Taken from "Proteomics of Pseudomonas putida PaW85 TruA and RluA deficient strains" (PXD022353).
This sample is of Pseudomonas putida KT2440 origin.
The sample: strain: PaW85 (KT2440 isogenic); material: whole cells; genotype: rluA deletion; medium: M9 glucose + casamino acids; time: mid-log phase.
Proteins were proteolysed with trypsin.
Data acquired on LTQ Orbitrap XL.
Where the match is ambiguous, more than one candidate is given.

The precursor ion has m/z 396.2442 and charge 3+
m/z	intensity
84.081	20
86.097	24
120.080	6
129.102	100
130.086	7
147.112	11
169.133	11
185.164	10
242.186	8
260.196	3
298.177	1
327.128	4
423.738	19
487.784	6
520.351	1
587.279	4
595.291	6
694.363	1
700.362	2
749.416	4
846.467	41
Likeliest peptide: VLKPGGDFLIK
Confidence: very strong
Mods: none
Mass error: -1.2 ppm
Matched intensity: 93%
Bond coverage: 6 of 10
From protein: Ribosomal RNA large subunit methyltransferase E (rlmE, Q88DV0)
Location: 152-162
Species: Pseudomonas putida
Neutral mass: 1185.711 Da
Stretches of unproven order: V1-L2, G5-D7, F8-L9
Matched peaks: imm(K-NH3) 84.081, imm(L/I) 86.097, imm(F) 120.080, y_1-H2O 129.102, y_1-NH3 130.086, y_1 147.112, a_2 185.164, y_2-H2O 242.186, y_2 260.196, internal-PGGD 327.128, y_8^2 423.738, y_9^2 487.784, y_4 520.351, internal-PGGDFL 587.279, y_7 749.416, y_8 846.467